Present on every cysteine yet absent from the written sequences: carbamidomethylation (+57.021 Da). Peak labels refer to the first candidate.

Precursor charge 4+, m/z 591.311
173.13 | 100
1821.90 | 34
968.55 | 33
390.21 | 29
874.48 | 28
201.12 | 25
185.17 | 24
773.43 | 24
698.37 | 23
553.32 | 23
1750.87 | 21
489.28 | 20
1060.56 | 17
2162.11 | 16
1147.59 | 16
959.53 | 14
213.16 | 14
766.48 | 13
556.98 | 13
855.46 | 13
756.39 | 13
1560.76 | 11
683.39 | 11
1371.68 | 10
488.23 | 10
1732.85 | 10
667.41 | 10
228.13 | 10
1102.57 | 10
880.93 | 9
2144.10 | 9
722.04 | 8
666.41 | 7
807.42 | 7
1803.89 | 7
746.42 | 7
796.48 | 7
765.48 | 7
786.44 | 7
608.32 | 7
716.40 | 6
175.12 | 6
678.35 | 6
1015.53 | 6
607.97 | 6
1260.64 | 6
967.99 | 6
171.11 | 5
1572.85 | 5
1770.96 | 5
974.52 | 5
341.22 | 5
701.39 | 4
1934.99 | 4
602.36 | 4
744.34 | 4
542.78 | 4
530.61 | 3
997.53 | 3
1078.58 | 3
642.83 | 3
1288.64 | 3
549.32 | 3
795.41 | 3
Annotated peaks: 173.13 a(2), 175.12 y(1), 185.17 VI-CO internal, 201.12 b(2), 213.16 VI internal, 228.13 NL internal, 341.22 LAGV internal, 390.21 y(3), 489.28 y(4), 530.61 b(15)+++, 602.36 y(5), 607.97 y(16)+++, 642.83 y(11)++, 716.40 y(6), 756.39 y(7)-NH3, 773.43 y(7), 795.41 b(15)++, 874.48 y(8), 880.93 b(17)++, 967.99 y(17)++, 1060.56 y(9), 1147.59 y(10), 1371.68 y(12), 1732.85 y(15)-H2O, 1750.87 y(15), 1803.89 y(16)-H2O, 1821.90 y(16), 1934.99 y(17), 2144.10 y(20)-H2O, 2162.11 y(20)
Peptide: SLAGVIAHEISHSWTGNLVTNR
How sure: confident, 99%
Modifications: none | Molecular formula: C103H164N32O32 | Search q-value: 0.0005 | From protein: Leukotriene A(4) hydrolase (lta4h, Q6NUX4) | Protein's organism: Danio rerio | Stretches of unproven order: S1-L2, A3-V5, H8-I10, T20-N21

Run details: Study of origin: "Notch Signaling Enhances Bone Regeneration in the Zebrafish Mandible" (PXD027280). The sample analysed here came from Danio rerio. The digest was prepared with trypsin. Recorded on Q Exactive HF. Peaks come from MaxQuant's processed lists, in which most multiply charged fragments are given as 1+.